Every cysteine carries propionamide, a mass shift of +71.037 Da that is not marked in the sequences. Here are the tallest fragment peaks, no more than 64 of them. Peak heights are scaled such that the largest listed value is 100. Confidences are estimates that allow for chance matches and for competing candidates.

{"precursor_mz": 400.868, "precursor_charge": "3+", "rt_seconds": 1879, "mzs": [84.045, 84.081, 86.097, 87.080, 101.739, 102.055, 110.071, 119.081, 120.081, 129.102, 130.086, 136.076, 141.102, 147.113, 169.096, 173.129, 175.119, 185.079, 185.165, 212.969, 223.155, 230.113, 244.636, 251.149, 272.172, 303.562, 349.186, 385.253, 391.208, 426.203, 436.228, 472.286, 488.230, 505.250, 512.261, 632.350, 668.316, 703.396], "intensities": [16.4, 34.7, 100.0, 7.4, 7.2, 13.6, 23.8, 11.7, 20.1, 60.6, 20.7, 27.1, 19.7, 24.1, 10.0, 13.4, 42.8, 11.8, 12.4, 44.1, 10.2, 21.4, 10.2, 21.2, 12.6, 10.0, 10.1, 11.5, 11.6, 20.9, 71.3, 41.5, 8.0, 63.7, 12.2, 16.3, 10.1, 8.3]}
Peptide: HLANPYGSWR (99%)
Modifications: none
Elemental formula: C55H77N17O14
Calculated mass: 1199.5836 Da
Share of listed intensity explained: 41%
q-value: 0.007
From protein: Large ribosomal subunit protein mL45 (MRPL45, Q3T142)
Neutral mass: 1199.582 Da
Residues whose order the peaks leave open: H1-L2, A3-N4, G7-W9
Assigned peaks:
immonium L/I	86.097
immonium H	110.071
immonium Y	136.076
y1	175.119
a2	223.155
b2	251.149
b4	436.228
y4	505.250
y5	668.316

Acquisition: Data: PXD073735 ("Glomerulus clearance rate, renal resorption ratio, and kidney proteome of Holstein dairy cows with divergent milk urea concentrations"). Source organism: Bos taurus. The proteins were cleaved with trypsin. Note that the instrument was Q Exactive HF.